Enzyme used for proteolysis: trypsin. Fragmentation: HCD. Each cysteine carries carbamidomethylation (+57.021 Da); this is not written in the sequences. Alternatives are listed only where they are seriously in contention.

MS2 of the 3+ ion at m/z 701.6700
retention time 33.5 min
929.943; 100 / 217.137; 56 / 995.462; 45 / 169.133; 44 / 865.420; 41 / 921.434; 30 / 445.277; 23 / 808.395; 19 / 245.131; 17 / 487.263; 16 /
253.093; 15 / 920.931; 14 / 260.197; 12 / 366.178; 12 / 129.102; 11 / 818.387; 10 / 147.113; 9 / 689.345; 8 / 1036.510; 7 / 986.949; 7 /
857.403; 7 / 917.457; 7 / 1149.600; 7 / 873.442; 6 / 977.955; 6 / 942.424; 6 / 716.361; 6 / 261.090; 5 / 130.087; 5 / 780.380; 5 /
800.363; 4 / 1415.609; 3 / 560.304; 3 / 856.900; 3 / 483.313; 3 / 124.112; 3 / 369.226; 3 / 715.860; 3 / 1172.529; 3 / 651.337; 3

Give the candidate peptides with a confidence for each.
IMENGQERVEVEEDGQLK
Estimated confidence: 99%
Next best: nothing close

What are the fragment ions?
[(147.11, "y_1"), (260.20, "y_2"), (445.28, "y_4"), (560.30, "y_5"), (689.35, "y_6"), (818.39, "y_7"), (917.46, "y_8"), (651.34, "y_11++"), (715.86, "y_12++"), (808.40, "y_14++"), (865.42, "y_15++"), (929.94, "y_16++"), (995.46, "y_17++"), (245.13, "b_2"), (129.10, "y_1-H2O"), (130.09, "y_1-NH3"), (856.90, "y_15-NH3++"), (920.93, "y_16-H2O++"), (921.43, "y_16-NH3++"), (986.95, "y_17-NH3++"), (217.14, "a_2"), (261.09, "internal-ME")]